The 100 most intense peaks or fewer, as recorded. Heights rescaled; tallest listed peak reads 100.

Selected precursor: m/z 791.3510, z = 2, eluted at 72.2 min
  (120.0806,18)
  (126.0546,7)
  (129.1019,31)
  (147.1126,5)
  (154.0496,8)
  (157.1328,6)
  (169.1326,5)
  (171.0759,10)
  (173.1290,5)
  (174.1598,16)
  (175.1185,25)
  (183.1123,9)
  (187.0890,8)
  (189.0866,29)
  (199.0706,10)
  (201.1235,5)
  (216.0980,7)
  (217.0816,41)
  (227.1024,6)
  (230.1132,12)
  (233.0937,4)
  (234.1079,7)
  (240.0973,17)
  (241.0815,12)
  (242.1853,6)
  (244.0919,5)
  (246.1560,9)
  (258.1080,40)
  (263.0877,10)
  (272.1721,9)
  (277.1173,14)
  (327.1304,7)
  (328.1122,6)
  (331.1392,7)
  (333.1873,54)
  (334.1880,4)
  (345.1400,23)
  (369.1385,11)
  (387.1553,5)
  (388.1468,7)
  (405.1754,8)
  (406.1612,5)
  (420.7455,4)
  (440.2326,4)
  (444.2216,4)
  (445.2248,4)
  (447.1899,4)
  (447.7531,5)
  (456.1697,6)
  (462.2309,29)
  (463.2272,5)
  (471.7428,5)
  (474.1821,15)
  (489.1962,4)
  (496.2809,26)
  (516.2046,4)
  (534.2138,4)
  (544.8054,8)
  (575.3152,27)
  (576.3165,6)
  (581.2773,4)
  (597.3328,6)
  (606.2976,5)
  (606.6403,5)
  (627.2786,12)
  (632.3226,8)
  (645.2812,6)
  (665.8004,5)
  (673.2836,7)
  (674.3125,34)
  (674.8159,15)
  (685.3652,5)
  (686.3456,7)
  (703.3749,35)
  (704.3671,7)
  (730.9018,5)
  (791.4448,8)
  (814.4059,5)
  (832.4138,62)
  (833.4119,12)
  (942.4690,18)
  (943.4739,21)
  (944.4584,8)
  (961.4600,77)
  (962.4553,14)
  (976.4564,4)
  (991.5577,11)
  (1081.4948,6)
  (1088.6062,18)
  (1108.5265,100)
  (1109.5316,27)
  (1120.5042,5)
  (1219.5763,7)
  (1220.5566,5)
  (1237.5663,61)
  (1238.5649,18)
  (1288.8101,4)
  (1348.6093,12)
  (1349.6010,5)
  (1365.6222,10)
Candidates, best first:
* SEQEFQ(deam)EQLESAR 0.99
Modifications: deamidation on Q6; Chemical formula: C65H100N18O28; Intensity explained: 66%; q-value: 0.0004; Order not shown by the fragments: S1-E2
Labelled peaks:
immonium F	120.0806
y1	175.1185
a2	189.0866
b2-H2O	199.0706
b2	217.0816
EQ-CO internal	230.1132
EQ-H2O internal	240.0973
y2	246.1560
EQ internal	258.1080
EF internal	277.1173
b3-H2O	327.1304
b3-NH3	328.1122
y3	333.1873
y3 isotope	334.1880
b3	345.1400
EFQ(deam)-H2O internal	388.1468
QEF internal	405.1754
EFQ(deam) internal	406.1612
y4-H2O	444.2216
b4-H2O	456.1697
y4	462.2309
b4	474.1821
y5	575.3152
y5 isotope	576.3165
y11-H2O++	674.3125
y11-H2O++ isotope	674.8159
y6-H2O	685.3652
y6-NH3	686.3456
y6	703.3749
y7-H2O	814.4059
y7	832.4138
y7 isotope	833.4119
y8	961.4600
y8 isotope	962.4553
y9	1108.5265
y9 isotope	1109.5316
y10	1237.5663
y10 isotope	1238.5649
y11-NH3	1348.6093
y11-NH3 isotope	1349.6010
y11	1365.6222

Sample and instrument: Sample: Homo sapiens. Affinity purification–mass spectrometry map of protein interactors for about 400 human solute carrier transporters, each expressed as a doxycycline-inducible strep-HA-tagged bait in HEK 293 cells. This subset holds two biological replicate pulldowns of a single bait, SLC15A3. Sample conditions: strain: HEK 293 Jump In T-REx; material: cells; genotype: overexpression of strep-HA-tagged SLC15A3; treatment: doxycycline induction; dose: 1 µg/mL doxycycline; time: 24 h induction; medium: high-glucose DMEM with 10% FBS; extract: StrepTactin affinity purification. The proteins had been digested by trypsin. The instrument was Q Exactive, and the fragmentation method was HCD.